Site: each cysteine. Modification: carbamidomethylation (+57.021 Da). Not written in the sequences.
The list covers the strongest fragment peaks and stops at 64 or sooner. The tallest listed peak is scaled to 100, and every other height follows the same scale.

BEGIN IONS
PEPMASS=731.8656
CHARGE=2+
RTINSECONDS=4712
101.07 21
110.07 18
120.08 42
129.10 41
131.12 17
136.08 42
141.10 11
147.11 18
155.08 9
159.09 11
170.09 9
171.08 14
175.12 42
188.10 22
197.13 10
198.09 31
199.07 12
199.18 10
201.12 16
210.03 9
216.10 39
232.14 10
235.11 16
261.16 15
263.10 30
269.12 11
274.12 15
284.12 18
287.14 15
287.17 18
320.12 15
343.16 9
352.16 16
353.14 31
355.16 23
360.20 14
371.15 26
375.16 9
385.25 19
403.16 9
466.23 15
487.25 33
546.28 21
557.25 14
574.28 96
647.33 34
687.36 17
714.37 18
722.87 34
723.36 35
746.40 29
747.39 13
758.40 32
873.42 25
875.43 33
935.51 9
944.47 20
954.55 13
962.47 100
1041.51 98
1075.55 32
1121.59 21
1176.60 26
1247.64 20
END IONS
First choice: QSATLSEVTWQGR - confident, 99%
Modified residues: none
Molecular formula: C62H99N19O22
Monoisotopic mass: 1461.7212 Da
Backbone bonds with an ion: 11 of 12
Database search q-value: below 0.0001
From protein: Signal recognition particle subunit SRP68 (DPMN_025743, A0A9D4RC41)
Protein positions: 212-224
Measured neutral mass: 1461.717 Da
Assigned peaks: 175.12: y_1; 232.14: y_2; 360.20: y_3; 546.28: y_4; 647.33: y_5; 746.40: y_6; 875.43: y_7; 962.47: y_8; 1075.55: y_9; 1176.60: y_10; 1247.64: y_11; 216.10: b_2; 287.14: b_3; 944.47: y_8-H2O; 198.09: b_2-H2O; 199.07: b_2-NH3; 269.12: b_3-H2O; 371.15: b_4-NH3; 101.07: a_1; 188.10: a_2; 722.87: precursor-H2O 2+; 723.36: precursor-NH3 2+; 201.12: int. LS; 159.09: imm W

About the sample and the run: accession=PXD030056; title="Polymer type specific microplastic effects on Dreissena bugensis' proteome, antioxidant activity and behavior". The specimen is from Dreissena rostriformis bugensis. Digestive gland lysed in urea/thiourea/CHAPS buffer, sonicated, reduced, alkylated and trypsin-digested in solution; nano-LC on PepMap C18 (50 cm) with 170 min gradient; Q Exactive HF-X data-dependent acquisition, top 15. Conditions of this sample: material: digestive gland. Cleaved with trypsin. For these measurements the instrument was Q Exactive HF-X.